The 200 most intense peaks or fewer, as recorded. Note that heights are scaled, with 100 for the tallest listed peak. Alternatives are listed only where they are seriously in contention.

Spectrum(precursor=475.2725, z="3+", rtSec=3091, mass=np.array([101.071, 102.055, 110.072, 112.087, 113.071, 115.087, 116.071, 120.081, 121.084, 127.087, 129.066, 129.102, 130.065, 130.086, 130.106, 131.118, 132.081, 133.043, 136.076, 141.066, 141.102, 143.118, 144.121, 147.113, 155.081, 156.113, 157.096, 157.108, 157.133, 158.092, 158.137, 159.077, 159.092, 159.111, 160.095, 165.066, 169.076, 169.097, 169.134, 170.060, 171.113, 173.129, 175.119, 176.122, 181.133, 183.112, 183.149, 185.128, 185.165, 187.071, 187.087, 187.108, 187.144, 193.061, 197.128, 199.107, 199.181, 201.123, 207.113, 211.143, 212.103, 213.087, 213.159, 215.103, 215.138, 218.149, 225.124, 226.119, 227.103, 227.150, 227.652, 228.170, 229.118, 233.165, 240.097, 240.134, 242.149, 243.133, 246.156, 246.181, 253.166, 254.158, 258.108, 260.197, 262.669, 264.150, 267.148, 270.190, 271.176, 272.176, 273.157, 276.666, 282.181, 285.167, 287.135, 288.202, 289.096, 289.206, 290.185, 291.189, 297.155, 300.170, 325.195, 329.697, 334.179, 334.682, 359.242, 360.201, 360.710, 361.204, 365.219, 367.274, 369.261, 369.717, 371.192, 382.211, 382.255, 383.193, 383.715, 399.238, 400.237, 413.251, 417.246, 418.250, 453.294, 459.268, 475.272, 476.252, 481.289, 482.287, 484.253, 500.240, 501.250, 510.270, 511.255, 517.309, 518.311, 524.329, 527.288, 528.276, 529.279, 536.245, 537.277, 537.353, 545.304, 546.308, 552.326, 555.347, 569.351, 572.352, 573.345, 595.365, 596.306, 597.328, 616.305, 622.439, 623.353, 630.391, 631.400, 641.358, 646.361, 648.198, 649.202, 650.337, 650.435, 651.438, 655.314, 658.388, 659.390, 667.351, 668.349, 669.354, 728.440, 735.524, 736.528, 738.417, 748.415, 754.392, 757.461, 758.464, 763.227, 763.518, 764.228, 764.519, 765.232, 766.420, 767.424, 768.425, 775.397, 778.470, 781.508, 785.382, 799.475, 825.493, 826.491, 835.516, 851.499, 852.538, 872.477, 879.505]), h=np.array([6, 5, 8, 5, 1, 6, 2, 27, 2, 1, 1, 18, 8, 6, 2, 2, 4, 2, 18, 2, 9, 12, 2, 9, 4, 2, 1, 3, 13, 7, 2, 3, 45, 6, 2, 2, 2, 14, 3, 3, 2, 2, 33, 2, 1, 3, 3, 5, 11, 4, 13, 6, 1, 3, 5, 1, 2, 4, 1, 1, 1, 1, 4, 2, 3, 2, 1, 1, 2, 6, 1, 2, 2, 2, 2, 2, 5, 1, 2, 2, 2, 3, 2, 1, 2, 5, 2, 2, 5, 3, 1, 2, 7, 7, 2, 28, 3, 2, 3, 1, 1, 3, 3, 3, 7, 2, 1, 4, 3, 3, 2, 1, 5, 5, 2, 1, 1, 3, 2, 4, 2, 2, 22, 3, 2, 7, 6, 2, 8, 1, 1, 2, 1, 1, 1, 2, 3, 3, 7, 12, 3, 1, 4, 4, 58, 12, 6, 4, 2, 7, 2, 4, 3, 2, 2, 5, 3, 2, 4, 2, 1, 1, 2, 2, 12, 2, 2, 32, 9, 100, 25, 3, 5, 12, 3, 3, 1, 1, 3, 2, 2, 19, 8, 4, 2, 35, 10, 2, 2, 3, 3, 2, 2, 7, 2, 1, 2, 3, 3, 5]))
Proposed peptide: AGRPVADVLQELR
How sure: confident
Precursor mass error: +1.0 ppm | Bond coverage: 10 of 12 | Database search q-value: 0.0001 | Residues whose order the peaks leave open: A1-G2, P4-V5
Explained peaks: a(2) at 101.071; immonium E at 102.055; immonium R-NH3 at 112.087; b(2) at 129.066; int. VA-CO at 143.118; int. VA-CO M+1 at 144.121; y(1)-H2O at 157.108; y(1)-NH3 at 158.092; int. AD-CO at 159.077; int. PV-CO at 169.134; int. VA at 171.113; y(1) at 175.119; y(1) M+1 at 176.122; int. VL-CO at 185.165; int. AD at 187.071; int. DV-CO at 187.108; int. PV at 197.128; int. VL at 213.159; int. DV at 215.103; int. EL-CO at 215.138; int. EL-H2O at 225.124; int. QE-H2O at 240.097; int. LQ at 242.149; int. EL at 243.133; int. QE at 258.108; y(4)-H2O(2+) at 264.150; y(2)-H2O at 270.190; y(2)-NH3 at 271.176; y(4)(2+) at 273.157; b(6)(2+) at 276.666; b(3) at 285.167; y(2) at 288.202; y(2) M+1 at 289.206; y(5)(2+) at 329.697; b(7)(2+) at 334.179; b(7)(2+) M+1 at 334.682; int. LQE at 371.192; int. PVAD at 383.193; b(8)(2+) at 383.715; y(3)-H2O at 399.238; y(3)-H2O M+1 at 400.237; y(3) at 417.246; y(3) M+1 at 418.250; a(5) at 453.294; precursor(3+) at 475.272; b(5) at 481.289; a(6) at 524.329; y(4)-H2O at 527.288; y(4)-NH3 at 528.276; y(4)-NH3 M+1 at 529.279; y(4) at 545.304; y(4) M+1 at 546.308; b(6) at 552.326; y(5)-NH3 at 641.358; y(5) at 658.388; y(5) M+1 at 659.390; b(7) at 667.351; b(7) M+1 at 668.349; b(7) M+2 at 669.354; b(8)-H2O at 748.415; y(6) at 757.461; y(6) M+1 at 758.464; b(8) at 766.420; b(8) M+1 at 767.424; b(8) M+2 at 768.425; y(7) at 872.477; b(9) at 879.505

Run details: Sample organism: Moorella thermoacetica ATCC 39073. Sample conditions: strain: ATCC 39073; material: spores; treatment: sporulation at 55 °C; medium: meat liver agar; extract: total spore protein extract. Cleavage enzyme: trypsin. Data were collected with HCD fragmentation on Exactive Plus.